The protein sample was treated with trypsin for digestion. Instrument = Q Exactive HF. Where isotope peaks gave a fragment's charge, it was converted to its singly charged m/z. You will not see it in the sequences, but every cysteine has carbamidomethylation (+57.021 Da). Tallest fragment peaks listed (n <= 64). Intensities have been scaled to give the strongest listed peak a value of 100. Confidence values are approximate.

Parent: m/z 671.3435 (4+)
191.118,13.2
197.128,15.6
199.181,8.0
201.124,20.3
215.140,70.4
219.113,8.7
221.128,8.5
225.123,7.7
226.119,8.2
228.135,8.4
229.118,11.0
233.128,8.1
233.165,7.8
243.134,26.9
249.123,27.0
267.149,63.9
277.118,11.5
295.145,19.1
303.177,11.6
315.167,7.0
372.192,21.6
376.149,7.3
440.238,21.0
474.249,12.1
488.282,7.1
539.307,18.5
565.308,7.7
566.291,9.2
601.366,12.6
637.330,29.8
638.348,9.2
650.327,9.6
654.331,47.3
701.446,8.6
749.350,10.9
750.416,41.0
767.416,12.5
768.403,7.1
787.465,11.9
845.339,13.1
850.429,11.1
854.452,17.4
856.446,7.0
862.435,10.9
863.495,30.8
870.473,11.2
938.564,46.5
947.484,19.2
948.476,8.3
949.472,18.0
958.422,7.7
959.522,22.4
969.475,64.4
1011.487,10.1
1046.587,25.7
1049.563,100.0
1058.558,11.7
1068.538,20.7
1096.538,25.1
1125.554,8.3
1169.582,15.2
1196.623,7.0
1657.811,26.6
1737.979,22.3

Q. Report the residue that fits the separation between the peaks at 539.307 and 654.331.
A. The distance between the peaks is 115.024, which fits the residue mass of aspartate (D), 115.027.

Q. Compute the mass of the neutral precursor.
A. 2681.345 Da, obtained as 4 × (m/z − 1.00728).

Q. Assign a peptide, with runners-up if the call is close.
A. ELFASLNLHPYDLTVDSLDVHAGR (confidence 99%)

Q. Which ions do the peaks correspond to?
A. 303.18 = y_3+; 440.24 = y_4+; 539.31 = y_5+; 654.33 = y_6+; 767.42 = y_7+; 854.45 = y_8+; 969.48 = y_9+; 1068.54 = y_10+; 1169.58 = y_11+; 1657.81 = y_15+; 1011.49 = y_18++; 243.13 = b_2+; 225.12 = b_2-H2O+; 372.19 = b_3-H2O+; 870.47 = b_8-H2O+; 949.47 = b_17-H2O++; 215.14 = a_2+; 315.17 = internal-SLN; 376.15 = internal-PYD

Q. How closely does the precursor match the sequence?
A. The expected m/z is 671.3435, making the error 0.0 ppm.

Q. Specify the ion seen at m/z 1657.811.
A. The signal at m/z 1657.811 is annotated y_15+: the last 15 residues (PYDLTVDSLDVHAGR), charge 1+.

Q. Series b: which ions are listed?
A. b2.